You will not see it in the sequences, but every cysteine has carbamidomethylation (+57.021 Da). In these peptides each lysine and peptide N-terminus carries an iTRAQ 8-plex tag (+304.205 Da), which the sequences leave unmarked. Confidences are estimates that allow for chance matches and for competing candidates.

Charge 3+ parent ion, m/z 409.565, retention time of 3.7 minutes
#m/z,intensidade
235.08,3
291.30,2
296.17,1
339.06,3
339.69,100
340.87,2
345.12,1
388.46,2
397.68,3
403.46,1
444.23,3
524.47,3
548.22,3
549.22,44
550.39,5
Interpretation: EDPHVAVR, 99%
Chemical formula: C46[13C]7H87N16[15N]O16
Calculated monoisotopic mass: 1225.6722 Da
Explained intensity: 87%
Source protein: Deoxyhypusine hydroxylase (LIA1, P47120)
Location: 136-143
Order not fixed by the main ion series: E1-D2, V5-R8
What each peak is:
291.30: y5^2+
339.69: y6^2+
444.23: y4
549.22: b2
550.39: b2 isotope

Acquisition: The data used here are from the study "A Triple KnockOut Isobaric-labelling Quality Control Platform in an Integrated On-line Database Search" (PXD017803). The sample was taken from Saccharomyces cerevisiae. Protease: trypsin. Fragmentation = CID. Fragment m/z values are accurate only to about 0.5.